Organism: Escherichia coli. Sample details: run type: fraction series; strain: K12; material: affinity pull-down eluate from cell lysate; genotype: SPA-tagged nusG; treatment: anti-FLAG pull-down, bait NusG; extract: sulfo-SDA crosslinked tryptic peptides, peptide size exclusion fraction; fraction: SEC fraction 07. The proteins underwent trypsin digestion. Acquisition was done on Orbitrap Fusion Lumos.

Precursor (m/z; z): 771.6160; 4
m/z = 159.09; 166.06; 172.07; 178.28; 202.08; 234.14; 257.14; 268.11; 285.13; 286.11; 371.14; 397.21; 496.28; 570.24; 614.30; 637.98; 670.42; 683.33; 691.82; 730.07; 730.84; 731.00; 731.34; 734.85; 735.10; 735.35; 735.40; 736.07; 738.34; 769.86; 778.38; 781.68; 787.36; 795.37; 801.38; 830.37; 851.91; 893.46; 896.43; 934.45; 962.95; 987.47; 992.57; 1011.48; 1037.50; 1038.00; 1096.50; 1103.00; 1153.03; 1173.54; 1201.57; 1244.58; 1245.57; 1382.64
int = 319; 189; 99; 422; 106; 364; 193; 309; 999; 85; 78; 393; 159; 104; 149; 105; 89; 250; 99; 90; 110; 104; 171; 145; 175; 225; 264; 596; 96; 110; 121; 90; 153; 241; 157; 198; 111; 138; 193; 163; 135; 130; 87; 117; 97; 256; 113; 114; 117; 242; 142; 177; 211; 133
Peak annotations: b2 285.13, y3 397.21, y2 234.14, b6 683.33, y10 1173.54, b14²⁺ 795.37, y26⁴⁺ M+2 735.35, y11 M+1 1245.57, b22³⁺ 830.37, y8 896.43, a2 257.14, y11 1244.58, y26⁴⁺ M+1 735.10, b13²⁺ 731.34, y4 496.28, b21³⁺ 787.36, y26⁴⁺ 734.85, b8 893.46, y17²⁺ 962.95, b15²⁺ 851.91, y19³⁺ 731.00, b5 570.24, int(NG) 172.07, b18²⁺ 1037.50, int(NGN) 286.11
Sequence: FHNGNLPLHENGMQIHAYNGDEVVYSK 99%
Elemental formula: C136H199N39O42S | Precursor mass error: -0.2 ppm | Explained intensity: 52% | Protein: L-serine dehydratase 1 (sdaA, P16095) | Location: 115-141 | Taxon: Escherichia coli